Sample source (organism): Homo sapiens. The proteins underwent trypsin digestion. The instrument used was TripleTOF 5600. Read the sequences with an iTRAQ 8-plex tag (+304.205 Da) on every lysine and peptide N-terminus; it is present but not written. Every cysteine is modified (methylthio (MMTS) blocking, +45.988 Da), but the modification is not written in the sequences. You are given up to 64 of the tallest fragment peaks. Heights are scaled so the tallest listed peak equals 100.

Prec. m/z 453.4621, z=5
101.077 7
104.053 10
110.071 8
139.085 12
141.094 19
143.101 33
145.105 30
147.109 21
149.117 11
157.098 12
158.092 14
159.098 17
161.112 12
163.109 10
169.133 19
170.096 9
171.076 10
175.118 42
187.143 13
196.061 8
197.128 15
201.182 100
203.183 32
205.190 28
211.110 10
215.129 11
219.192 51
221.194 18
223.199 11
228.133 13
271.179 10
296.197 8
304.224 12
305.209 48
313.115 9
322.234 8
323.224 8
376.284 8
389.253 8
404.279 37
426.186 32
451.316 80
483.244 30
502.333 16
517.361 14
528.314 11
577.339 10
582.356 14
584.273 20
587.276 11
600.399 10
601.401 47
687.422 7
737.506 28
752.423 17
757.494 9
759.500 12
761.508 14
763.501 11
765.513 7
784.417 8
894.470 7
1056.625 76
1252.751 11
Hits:
1) KFGDPVVQSDMK (0.99)
Mods: only the fixed ones
Molecular formula: C80[13C]21H167N24[15N]3O28S
Calculated monoisotopic mass: 2262.2810 Da
Taxon: Homo sapiens
Order taken from the database: F2-D4, V7-Q8, S9-D10
Peak identities:
101.077 7 unassigned
104.053 10 imm. M
110.071 8 unassigned
139.085 12 unassigned
141.094 19 unassigned
143.101 33 unassigned
145.105 30 unassigned
147.109 21 unassigned
149.117 11 unassigned
157.098 12 unassigned
158.092 14 unassigned
159.098 17 unassigned
161.112 12 unassigned
163.109 10 unassigned
169.133 19 unassigned
170.096 9 unassigned
171.076 10 unassigned
175.118 42 unassigned
187.143 13 unassigned
196.061 8 unassigned
197.128 15 unassigned
201.182 100 unassigned
203.183 32 unassigned
205.190 28 unassigned
211.110 10 unassigned
215.129 11 unassigned
219.192 51 unassigned
221.194 18 unassigned
223.199 11 unassigned
228.133 13 unassigned
271.179 10 unassigned
296.197 8 unassigned
304.224 12 unassigned
305.209 48 tag ion
313.115 9 unassigned
322.234 8 unassigned
323.224 8 unassigned
376.284 8 unassigned
389.253 8 unassigned
404.279 37 unassigned
426.186 32 unassigned
451.316 80 y1
483.244 30 unassigned
502.333 16 unassigned
517.361 14 unassigned
528.314 11 unassigned
577.339 10 b5^2
582.356 14 y2
584.273 20 unassigned
587.276 11 unassigned
600.399 10 unassigned
601.401 47 unassigned
687.422 7 unassigned
737.506 28 b1
752.423 17 unassigned
757.494 9 unassigned
759.500 12 unassigned
761.508 14 unassigned
763.501 11 unassigned
765.513 7 unassigned
784.417 8 y4
894.470 7 y5-18
1056.625 76 b4
1252.751 11 b6